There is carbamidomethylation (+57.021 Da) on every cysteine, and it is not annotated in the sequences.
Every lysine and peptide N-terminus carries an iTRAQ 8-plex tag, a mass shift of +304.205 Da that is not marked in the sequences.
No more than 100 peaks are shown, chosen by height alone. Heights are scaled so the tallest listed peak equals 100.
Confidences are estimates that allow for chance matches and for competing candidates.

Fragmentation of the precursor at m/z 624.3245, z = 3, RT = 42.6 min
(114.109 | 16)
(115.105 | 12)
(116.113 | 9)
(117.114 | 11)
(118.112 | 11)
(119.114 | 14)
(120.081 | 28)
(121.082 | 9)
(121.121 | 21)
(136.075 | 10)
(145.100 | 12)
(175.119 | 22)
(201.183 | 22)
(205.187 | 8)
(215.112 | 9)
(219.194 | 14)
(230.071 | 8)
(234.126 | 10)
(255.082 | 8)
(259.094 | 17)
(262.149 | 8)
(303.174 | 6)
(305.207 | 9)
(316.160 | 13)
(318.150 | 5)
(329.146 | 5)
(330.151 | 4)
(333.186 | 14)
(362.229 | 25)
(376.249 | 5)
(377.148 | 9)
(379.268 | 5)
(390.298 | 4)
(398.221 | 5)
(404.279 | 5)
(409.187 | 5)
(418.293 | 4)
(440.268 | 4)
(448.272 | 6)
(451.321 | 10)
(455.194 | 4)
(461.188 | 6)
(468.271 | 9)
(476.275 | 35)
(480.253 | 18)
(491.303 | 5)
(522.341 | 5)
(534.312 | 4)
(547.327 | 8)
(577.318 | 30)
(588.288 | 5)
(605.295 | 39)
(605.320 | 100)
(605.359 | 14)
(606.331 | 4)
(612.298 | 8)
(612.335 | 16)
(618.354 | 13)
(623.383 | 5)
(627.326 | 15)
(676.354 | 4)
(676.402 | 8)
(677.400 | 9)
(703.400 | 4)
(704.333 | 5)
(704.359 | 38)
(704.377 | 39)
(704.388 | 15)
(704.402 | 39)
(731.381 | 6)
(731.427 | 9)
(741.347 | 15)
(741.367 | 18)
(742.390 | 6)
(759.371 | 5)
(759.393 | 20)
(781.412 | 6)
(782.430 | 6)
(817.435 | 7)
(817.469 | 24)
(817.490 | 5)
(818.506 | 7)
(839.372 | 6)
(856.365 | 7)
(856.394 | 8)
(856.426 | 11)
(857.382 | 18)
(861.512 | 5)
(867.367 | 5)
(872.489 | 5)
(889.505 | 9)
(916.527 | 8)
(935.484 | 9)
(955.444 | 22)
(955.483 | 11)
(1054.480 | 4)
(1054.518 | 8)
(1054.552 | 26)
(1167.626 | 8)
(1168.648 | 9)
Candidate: GNEVIVVDNFFTGR, probability 99%
Modified residues: only the fixed ones | Calculated mass: 1869.9892 Da | Mass error: -20.0 ppm | Matched intensity: 41% | Bond coverage: 12 of 13 | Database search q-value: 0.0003 | Protein: UDP-glucuronic acid decarboxylase 1 (Ahy_A02g008074, A0A445EDP9) | Species: Arachis hypogaea
What each peak is:
175.119 → y1
333.186 → y3
480.253 → y4
627.326 → y5
741.367 → y6
856.394 → y7
955.444 → y8
1054.518 → y9
1167.626 → y10
362.229 → b1
476.275 → b2
605.320 → b3
704.388 → b4
817.469 → b5
916.527 → b6
215.112 → y2-NH3
316.160 → y3-NH3
839.372 → y7-NH3
588.288 → b3-NH3
448.272 → a2
577.318 → a3
329.146 → int(VDN)
409.187 → int(NFF)
114.109 → reporter
115.105 → reporter
116.113 → reporter
117.114 → reporter
118.112 → reporter
119.114 → reporter
121.121 → reporter

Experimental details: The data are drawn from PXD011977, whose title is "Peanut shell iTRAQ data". The origin of the sample is Arachis hypogaea. Sample details: run type: fraction series; material: shell; extract: high-pH reversed-phase peptide fraction; itraq channels: mixed treatment conditions. Proteolysis was carried out with trypsin. These spectra were measured on TripleTOF 5600.